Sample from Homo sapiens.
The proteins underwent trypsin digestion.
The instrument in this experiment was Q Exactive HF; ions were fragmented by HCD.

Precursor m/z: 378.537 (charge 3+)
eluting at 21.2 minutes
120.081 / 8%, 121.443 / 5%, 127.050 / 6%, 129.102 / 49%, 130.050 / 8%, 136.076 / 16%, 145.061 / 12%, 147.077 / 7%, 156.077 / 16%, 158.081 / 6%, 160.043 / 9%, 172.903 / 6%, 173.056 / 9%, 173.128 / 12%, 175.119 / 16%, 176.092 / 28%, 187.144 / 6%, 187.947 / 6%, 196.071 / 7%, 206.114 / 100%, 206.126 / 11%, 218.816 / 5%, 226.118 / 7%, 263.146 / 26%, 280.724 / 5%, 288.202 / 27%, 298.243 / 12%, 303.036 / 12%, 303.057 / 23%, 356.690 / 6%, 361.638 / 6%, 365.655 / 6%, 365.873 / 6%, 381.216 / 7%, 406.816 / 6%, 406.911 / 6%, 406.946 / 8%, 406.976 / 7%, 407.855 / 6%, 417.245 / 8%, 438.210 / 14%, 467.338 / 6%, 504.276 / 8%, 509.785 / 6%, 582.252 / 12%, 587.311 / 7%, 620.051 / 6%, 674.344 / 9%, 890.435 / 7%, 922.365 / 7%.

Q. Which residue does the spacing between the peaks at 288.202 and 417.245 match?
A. The match is glutamate (E): gap 129.043, residue mass 129.043.

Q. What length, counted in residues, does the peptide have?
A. Residue count: 10.

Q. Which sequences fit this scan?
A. DGSIRTSELR
ID confidence: 99%

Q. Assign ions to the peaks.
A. 175.119: y1, 288.202: y2, 417.245: y3, 504.276: y4, 381.216: y6++, 509.785: y9++, 173.056: b2, 587.311: y5-H2O, 145.061: a2

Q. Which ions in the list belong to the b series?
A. b2.

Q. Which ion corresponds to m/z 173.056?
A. The annotation at m/z 173.056 is b2, which stands for the first 2 residues (DG), charge 1+.

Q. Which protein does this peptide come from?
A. Succinate dehydrogenase [ubiquinone] flavoprotein subunit, mitochondrial (SDHA, P31040), residues 503 to 512.

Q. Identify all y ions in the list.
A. y1, y2, y3, y4, y6 and y9.